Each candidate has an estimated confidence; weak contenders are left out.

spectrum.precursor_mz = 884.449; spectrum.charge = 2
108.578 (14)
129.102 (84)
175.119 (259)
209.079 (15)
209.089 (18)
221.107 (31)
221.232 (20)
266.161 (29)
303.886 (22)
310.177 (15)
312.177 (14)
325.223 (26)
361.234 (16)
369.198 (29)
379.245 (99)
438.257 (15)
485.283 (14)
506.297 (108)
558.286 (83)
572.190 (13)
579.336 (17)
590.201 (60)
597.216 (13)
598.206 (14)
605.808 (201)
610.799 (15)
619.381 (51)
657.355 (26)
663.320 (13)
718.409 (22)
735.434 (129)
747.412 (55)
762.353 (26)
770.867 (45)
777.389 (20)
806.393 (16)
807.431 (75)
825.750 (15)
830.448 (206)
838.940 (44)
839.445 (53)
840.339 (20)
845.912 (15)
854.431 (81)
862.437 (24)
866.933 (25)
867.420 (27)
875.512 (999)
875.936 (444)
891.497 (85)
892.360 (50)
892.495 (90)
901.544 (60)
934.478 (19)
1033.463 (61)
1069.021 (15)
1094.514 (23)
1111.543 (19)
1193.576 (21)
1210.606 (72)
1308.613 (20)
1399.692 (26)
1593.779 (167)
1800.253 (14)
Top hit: KVTNDVC(+57.02)SEPLRGHR
ID confidence: 99%
Elemental formula: C72H122N26O24S
Explained intensity: 39%
Backbone bonds with an ion: 8 of 14
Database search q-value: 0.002
Neutral mass: 1766.883 Da
Explained peaks: y1 = 175.119 | y2 = 312.177 | y3 = 369.198 | b5 = 558.286 | y10^2 = 605.808 | b6 = 657.355 | y11^2 = 663.320 | y6-NH3 = 718.409 | y6 = 735.434 | y13-NH3^2 = 762.353 | y13^2 = 770.867 | precursor-NH3^2 = 875.936 | y8-NH3 = 934.478 | b9 = 1033.463 | y9-NH3 = 1094.514 | y9 = 1111.543 | y10-NH3 = 1193.576 | y10 = 1210.606 | y11-NH3 = 1308.613 | b12 = 1399.692 | b14 = 1593.779

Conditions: The specimen is from Homo sapiens. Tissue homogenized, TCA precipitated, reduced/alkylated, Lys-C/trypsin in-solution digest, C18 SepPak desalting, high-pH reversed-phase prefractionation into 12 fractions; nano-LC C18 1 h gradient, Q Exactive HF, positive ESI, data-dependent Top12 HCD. Sample details: material: right atrium biopsy; clinical group: mitral valve regurgitation; fraction: 1. The enzyme used for digestion was trypsin. Fragmentation used: HCD.